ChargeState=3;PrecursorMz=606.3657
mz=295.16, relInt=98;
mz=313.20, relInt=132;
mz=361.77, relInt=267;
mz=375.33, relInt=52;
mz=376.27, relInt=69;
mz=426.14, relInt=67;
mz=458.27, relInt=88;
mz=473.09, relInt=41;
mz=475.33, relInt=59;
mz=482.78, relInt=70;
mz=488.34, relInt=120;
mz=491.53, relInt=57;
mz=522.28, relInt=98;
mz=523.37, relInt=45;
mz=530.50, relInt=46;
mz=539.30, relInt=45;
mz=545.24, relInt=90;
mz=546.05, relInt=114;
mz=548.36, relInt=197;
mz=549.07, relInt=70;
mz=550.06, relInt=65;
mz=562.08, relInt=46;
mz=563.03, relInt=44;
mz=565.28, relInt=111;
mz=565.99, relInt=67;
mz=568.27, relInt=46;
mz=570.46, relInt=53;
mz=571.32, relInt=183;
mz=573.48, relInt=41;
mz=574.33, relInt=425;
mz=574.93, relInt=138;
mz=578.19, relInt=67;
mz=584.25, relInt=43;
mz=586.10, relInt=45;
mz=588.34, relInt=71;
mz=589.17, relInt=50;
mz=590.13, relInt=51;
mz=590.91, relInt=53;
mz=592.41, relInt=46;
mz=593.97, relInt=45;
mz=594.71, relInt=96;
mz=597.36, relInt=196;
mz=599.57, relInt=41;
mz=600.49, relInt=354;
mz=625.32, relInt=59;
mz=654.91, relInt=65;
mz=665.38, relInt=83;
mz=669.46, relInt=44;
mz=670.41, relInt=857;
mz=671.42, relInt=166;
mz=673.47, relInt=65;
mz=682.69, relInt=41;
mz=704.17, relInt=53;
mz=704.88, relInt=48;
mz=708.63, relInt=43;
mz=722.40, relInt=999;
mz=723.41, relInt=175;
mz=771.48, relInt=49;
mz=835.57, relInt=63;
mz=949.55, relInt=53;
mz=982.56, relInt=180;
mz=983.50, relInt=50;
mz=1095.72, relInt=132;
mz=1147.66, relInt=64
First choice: [+229.1629]-IDLVPTNLPHLVTR
ID confidence: very high
Modifications: a TMT 6/10/11-plex tag on the N-terminus
Error: -1.1 ppm
Share of listed intensity explained: 67%
Bond coverage: 10 of 13
From protein: Cytochrome P450 2C11 (Cyp2c11, P08683)
Location: 359-372
Taxon: Rattus norvegicus
Precursor neutral mass: 1816.075 Da
Assigned peaks: {"313.20": "y5++", "361.77": "y6++", "375.33": "y3", "458.27": "b2", "475.33": "y8++", "482.78": "b7-H2O++", "488.34": "y4", "548.36": "b8++", "565.28": "y10-H2O++", "571.32": "b3", "574.33": "y10++", "600.49": "precursor-H2O+++", "625.32": "y5", "665.38": "b10++", "670.41": "b4", "671.42": "b4 13C", "722.40": "y6", "723.41": "y6 13C", "771.48": "b12++", "835.57": "y7", "949.55": "y8", "982.56": "b7", "983.50": "b7 13C", "1095.72": "b8", "1147.66": "y10"}

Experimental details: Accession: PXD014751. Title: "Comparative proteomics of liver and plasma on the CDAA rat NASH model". The analysed material came from Rattus norvegicus. Sample details: strain: Han Wistar (RjHan:WI); time: 12 weeks on diet; diet: CDAA and CSAA animals mixed in one TMT plex. Enzyme: trypsin. Instrument: Orbitrap Fusion Lumos (fragmentation by CID). MS2 resolution: low (0.5 m/z tolerance).